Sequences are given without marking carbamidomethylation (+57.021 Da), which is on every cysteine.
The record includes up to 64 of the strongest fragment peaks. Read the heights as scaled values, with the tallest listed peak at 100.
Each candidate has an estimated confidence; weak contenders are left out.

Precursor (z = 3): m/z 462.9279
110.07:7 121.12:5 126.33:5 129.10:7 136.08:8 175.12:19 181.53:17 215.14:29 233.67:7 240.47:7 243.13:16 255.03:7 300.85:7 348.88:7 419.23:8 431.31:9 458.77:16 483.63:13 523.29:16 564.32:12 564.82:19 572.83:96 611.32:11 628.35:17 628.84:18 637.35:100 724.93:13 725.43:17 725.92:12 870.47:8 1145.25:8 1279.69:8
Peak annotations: y1+ at 175.12, y3+ at 431.31, y7++ at 458.77, y8++ at 523.29, y9++ at 572.83, y10++ at 637.35, b2+ at 243.13, y9-NH3++ at 564.32, y10-H2O++ at 628.35, y10-NH3++ at 628.84, a2+ at 215.14
Sequence: LEVEREAEKKR
Conf.: 0.99
Other possibilities: none found
PTMs: none
Calculated monoisotopic mass: 1385.7627 Da
Precursor error: -0.6 ppm
Protein match: Leucine-rich repeat-containing protein 59 (LRRC59, Q96AG4)

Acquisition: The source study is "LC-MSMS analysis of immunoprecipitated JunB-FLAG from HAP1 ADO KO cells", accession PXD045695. The sample was taken from Homo sapiens. Conditions of this sample: strain: HAP1; material: cells; genotype: ADO knockout, transfected with JUNB-FLAG plasmid; health: chronic myelogenous leukemia derived cell line; treatment: non-targeting control siRNA; dose: 25 nM siRNA; medium: IMDM; extract: JUNB-FLAG immunoprecipitation (Flag-Trap), Arg-C digest. The instrument was Orbitrap Eclipse, and the fragmentation method was HCD.